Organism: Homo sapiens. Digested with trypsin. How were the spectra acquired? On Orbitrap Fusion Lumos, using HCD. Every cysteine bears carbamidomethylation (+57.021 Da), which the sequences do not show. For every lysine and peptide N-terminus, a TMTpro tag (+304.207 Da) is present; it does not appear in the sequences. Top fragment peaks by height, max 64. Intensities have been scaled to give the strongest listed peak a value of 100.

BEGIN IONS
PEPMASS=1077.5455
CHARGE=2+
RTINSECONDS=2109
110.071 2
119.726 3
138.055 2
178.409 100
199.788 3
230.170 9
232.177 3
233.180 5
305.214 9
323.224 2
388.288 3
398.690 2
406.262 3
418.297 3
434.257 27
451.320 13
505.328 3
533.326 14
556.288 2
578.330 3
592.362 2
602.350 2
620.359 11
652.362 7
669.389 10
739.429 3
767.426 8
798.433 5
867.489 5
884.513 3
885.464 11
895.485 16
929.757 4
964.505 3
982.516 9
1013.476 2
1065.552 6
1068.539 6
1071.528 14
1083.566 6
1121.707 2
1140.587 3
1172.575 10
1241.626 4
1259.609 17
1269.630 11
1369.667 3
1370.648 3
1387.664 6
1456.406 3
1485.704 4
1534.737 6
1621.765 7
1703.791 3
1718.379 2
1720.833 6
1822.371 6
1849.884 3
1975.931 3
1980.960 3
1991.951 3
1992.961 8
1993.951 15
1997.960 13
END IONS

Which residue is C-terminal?
Lysine, i.e. K.

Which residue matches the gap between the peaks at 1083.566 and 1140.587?
The gap amounts to 57.021; the matching residue is glycine (G) at residue mass 57.021.

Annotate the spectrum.
ion	m/z
tag ion	305.214
a1	406.262
b1	434.257
y1	451.320
a2	505.328
b2	533.326
a3	592.362
b3-H2O	602.350
b3	620.359
y2-NH3	652.362
y2	669.389
a4	739.429
b4	767.426
y3	798.433
a5	867.489
y4	885.464
b5	895.485
b6-H2O	964.505
b6	982.516
b7-H2O	1065.552
parent-H2O 2+	1068.539
y6	1071.528
b7	1083.566
b8	1140.587
y7	1172.575
a9	1241.626
y8	1259.609
b9	1269.630
y9-H2O	1369.667
y9-NH3	1370.648
y9	1387.664
b11	1485.704
y10	1534.737
y11	1621.765
y12	1720.833

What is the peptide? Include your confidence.
EVSFQSTGESEW[+31.9898]K
Match confidence: 90%

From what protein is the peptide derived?
Complement component 1 Q subcomponent-binding protein, mitochondrial (C1QBP, Q07021), residues 208 to 220.